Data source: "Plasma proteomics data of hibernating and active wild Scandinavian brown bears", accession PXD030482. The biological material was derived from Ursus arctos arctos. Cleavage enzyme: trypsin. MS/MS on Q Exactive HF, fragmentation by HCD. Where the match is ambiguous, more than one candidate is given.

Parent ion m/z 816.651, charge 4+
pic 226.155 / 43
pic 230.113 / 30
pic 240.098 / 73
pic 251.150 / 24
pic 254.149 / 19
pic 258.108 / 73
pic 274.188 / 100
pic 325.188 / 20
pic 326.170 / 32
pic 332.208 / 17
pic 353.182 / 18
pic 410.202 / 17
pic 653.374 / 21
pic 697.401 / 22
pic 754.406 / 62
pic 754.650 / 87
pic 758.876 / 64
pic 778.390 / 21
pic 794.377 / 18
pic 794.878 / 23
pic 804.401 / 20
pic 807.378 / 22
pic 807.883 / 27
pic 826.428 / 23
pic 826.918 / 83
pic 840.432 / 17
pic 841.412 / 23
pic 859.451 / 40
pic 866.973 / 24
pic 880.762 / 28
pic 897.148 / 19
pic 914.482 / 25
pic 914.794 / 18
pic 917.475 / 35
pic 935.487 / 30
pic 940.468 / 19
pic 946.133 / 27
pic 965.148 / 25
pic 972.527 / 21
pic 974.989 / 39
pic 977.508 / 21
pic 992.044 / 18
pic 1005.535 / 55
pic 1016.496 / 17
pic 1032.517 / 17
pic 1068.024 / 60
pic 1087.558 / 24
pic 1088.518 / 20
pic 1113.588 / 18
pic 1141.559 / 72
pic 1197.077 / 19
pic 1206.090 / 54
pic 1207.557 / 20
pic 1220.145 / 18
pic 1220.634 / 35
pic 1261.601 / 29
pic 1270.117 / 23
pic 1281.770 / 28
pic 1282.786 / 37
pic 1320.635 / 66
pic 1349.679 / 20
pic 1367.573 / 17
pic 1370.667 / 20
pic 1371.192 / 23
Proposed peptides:
#1 EQIGPVTQEFWDNLEKETEVLRQEMSK | almost certain
Modifications: none | Formula: C142H223N37O49S | Monoisotopic mass: 3262.5816 Da | Share of listed intensity explained: 40% | Stretches of unproven order: E1-Q2, P5-V6, N13-K16, T18-L21, R22-K27
Peaks accounted for:
pic 226.155 / 43 none
pic 230.113 / 30 a(2)
pic 240.098 / 73 b(2)-H2O
pic 251.150 / 24 none
pic 254.149 / 19 int. GPV
pic 258.108 / 73 b(2)
pic 274.188 / 100 none
pic 325.188 / 20 none
pic 326.170 / 32 none
pic 332.208 / 17 none
pic 353.182 / 18 b(3)-H2O
pic 410.202 / 17 b(4)-H2O
pic 653.374 / 21 none
pic 697.401 / 22 none
pic 754.406 / 62 none
pic 754.650 / 87 none
pic 758.876 / 64 none
pic 778.390 / 21 y(6)
pic 794.377 / 18 none
pic 794.878 / 23 none
pic 804.401 / 20 y(19)^3+
pic 807.378 / 22 none
pic 807.883 / 27 none
pic 826.428 / 23 none
pic 826.918 / 83 none
pic 840.432 / 17 none
pic 841.412 / 23 none
pic 859.451 / 40 none
pic 866.973 / 24 none
pic 880.762 / 28 y(21)^3+
pic 897.148 / 19 none
pic 914.482 / 25 none
pic 914.794 / 18 none
pic 917.475 / 35 y(15)^2+
pic 935.487 / 30 none
pic 940.468 / 19 none
pic 946.133 / 27 y(23)^3+
pic 965.148 / 25 y(24)^3+
pic 972.527 / 21 y(8)-H2O
pic 974.989 / 39 y(16)^2+
pic 977.508 / 21 none
pic 992.044 / 18 none
pic 1005.535 / 55 none
pic 1016.496 / 17 none
pic 1032.517 / 17 none
pic 1068.024 / 60 y(17)^2+
pic 1087.558 / 24 none
pic 1088.518 / 20 none
pic 1113.588 / 18 none
pic 1141.559 / 72 y(18)^2+
pic 1197.077 / 19 y(19)-H2O^2+
pic 1206.090 / 54 y(19)^2+
pic 1207.557 / 20 none
pic 1220.145 / 18 none
pic 1220.634 / 35 y(10)
pic 1261.601 / 29 y(20)-NH3^2+
pic 1270.117 / 23 y(20)^2+
pic 1281.770 / 28 none
pic 1282.786 / 37 none
pic 1320.635 / 66 y(21)^2+
pic 1349.679 / 20 y(11)
pic 1367.573 / 17 none
pic 1370.667 / 20 none
pic 1371.192 / 23 none